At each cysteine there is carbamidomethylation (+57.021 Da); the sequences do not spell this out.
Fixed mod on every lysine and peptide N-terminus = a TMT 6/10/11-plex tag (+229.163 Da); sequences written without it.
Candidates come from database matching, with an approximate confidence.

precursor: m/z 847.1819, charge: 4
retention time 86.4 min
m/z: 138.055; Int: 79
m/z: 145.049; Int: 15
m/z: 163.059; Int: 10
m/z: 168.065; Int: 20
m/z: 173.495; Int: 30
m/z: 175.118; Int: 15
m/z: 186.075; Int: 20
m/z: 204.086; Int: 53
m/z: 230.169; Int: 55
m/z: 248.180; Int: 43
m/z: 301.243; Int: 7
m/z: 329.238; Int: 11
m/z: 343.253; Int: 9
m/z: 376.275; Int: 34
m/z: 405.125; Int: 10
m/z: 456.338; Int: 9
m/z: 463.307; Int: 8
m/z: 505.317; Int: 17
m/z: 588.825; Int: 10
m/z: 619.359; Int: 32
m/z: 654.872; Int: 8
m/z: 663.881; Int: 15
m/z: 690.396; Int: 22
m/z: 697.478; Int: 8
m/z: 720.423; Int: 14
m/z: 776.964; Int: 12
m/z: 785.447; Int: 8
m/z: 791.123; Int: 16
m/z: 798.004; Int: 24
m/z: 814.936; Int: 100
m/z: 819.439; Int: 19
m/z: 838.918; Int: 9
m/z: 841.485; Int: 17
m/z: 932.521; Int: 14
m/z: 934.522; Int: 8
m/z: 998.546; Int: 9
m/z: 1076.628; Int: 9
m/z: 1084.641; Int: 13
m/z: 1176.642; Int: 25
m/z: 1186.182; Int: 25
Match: RIPAIN(HexNAc2Hex5)QTIIEANEK via the M+1 peak
Match probability: 0.90
Lower-ranked matches: none
Formula: C136[13C]8H244N26[15N]2O63 | Calculated mass: 3383.6959 Da
Peak identities: 138.055 = HexNAc fragment oxonium, 168.065 = HexNAc-2H2O oxonium, 186.075 = HexNAc-H2O oxonium, 204.086 = HexNAc oxonium, 230.169 = tag ion, 376.275 = y1, 505.317 = y2, 619.359 = y3, 690.396 = y4, 791.123 = Y1³⁺, 819.439 = y5, 932.521 = y6, 1084.641 = Y0²⁺, 1186.182 = Y1²⁺

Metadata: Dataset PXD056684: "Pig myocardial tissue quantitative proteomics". The origin of the sample is Sus scrofa domesticus. The sample: strain: Large White; material: myocardial tissue. Digestion protease: trypsin. Tandem mass spectra were obtained on Orbitrap Fusion by means of HCD fragmentation.